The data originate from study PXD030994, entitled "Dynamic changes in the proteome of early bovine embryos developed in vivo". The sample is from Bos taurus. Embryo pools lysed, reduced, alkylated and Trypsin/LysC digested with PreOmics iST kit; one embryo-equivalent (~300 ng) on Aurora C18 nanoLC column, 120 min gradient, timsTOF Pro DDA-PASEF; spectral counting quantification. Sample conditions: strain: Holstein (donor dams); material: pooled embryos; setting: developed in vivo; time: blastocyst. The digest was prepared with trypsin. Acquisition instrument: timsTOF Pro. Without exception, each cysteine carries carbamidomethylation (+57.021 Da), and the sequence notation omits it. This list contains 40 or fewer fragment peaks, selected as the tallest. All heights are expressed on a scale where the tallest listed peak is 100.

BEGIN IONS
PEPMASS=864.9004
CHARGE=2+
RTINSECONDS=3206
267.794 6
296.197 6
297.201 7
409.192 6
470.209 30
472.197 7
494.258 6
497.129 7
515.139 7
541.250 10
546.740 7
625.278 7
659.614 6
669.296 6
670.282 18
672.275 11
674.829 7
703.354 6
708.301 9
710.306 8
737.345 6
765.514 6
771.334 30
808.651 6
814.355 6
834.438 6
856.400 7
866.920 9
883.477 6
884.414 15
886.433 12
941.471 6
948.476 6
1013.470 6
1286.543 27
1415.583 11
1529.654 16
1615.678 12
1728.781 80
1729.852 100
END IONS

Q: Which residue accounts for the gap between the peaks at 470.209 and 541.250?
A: The difference is 71.041, which corresponds to alanine (A), residue mass 71.037.

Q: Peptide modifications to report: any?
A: Negative.

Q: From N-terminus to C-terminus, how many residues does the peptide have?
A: 14 amino acid residues.

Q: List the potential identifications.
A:
* LSLENCQLTEAYCK, probability 0.99

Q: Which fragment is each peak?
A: 296.197 = b3-H2O, 470.209 = y3, 541.250 = y4, 670.282 = y5, 708.301 = y11 2+, 771.334 = y6, 856.400 = precursor-NH3 2+, 884.414 = y7, 1286.543 = y10, 1415.583 = y11, 1615.678 = y13, 1728.781 = precursor

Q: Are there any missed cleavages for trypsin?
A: Count: 0.

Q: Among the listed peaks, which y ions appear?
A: y3, y4, y5, y6, y7, y10, y11 and y13.